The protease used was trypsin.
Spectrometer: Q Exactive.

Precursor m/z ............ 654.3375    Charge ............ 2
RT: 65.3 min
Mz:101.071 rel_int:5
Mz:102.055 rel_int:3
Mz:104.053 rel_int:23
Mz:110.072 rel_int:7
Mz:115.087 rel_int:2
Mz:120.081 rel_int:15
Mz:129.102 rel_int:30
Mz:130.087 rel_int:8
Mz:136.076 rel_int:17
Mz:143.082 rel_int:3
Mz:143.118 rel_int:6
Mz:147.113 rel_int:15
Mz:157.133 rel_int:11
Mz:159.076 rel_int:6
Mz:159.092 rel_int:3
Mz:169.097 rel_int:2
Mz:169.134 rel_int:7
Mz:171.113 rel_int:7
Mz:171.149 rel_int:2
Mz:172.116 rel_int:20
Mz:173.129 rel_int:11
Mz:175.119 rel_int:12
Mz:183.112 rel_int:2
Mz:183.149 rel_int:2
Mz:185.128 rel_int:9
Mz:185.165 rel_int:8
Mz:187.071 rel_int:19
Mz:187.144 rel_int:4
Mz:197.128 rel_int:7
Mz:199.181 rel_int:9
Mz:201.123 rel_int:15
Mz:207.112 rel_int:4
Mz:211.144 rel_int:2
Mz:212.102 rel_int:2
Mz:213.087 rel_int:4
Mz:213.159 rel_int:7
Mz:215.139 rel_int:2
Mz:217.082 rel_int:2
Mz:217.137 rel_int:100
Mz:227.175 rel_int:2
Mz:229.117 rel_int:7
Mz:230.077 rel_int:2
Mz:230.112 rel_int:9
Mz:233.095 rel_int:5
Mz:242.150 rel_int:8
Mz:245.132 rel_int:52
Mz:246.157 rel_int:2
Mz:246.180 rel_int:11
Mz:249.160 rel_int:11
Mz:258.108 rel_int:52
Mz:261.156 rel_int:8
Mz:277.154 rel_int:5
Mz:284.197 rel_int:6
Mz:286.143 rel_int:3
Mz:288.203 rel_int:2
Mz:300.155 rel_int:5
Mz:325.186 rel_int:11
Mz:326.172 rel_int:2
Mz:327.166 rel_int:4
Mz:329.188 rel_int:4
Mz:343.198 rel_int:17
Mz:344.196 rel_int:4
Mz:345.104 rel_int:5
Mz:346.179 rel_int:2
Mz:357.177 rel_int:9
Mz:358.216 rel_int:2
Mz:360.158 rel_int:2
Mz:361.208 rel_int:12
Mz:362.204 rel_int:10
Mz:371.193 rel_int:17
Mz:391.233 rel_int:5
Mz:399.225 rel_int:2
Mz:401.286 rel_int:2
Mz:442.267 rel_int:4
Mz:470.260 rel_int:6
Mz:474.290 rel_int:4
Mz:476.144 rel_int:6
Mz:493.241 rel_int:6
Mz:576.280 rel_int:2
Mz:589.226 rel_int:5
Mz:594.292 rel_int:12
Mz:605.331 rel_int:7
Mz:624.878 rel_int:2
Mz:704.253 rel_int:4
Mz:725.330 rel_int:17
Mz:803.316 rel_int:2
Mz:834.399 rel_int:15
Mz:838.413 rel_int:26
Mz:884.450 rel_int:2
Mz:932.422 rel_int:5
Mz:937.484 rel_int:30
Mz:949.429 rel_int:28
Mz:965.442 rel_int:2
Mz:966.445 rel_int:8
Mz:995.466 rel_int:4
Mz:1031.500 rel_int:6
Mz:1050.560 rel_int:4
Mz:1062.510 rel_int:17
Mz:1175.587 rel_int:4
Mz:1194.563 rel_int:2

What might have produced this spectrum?
1. ADAIVLMTMTNK (99%)

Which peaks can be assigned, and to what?
104.05: imm(M), 129.10: y1-H2O, 130.09: y1-NH3, 147.11: y1, 159.08: a2, 187.07: b2, 230.11: a3, 258.11: b3, 261.16: y2, 284.20: internal AIV, 300.16: internal DAI, 343.20: a4, 344.20: y3-H2O, 346.18: internal LMT, 362.20: y3, 371.19: b4, 399.23: internal DAIV, 442.27: a5, 470.26: b5, 493.24: y4, 576.28: y5-H2O, 594.29: y5, 725.33: y6, 838.41: y7, 937.48: y8, 1050.56: y9

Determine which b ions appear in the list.
b2, b3, b4 and b5.

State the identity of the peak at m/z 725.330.
The peak at m/z 725.330 is assigned to y6, which represents the last 6 residues (MTMTNK), charge 1+.

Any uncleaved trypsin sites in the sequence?
Missed cleavages: none.